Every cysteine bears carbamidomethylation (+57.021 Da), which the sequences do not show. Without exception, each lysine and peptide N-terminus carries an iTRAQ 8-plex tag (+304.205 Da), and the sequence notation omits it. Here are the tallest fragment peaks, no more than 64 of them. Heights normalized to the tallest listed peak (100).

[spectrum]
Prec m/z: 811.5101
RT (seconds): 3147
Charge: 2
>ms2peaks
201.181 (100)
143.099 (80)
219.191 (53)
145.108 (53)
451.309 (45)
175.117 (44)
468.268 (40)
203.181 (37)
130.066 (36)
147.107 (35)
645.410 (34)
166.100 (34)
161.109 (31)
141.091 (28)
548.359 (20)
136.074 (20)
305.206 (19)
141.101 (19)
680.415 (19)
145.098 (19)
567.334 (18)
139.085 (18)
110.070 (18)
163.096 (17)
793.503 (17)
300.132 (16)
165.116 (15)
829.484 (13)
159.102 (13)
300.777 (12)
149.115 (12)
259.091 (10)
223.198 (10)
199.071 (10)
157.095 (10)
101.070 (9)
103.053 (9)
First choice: YVIIPSPPK (confidence 90%)
Mods: only the fixed ones; Calculated monoisotopic mass: 1621.0064 Da; Mass error: -0.5 ppm; Share of listed intensity explained: 14%; Backbone bonds with an ion: 4 of 8; Residues the ladder does not order: P5-P8
Ion assignments: 136.074 (Imm-Y), 451.309 (y1), 468.268 (b1), 567.334 (b2), 793.503 (b4)

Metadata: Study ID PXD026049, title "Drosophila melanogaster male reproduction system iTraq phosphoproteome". The sample derives from Drosophila melanogaster. Conditions of this sample: material: male reproductive system (testis, accessory gland, ejaculatory duct, ejaculatory bulb); extract: TiO2 phosphopeptide enrichment; mixed conditions: Wolbachia wMel-infected and uninfected males, 3 replicates each. Protease: trypsin. Precursors were fragmented using HCD; instrument: Q Exactive HF.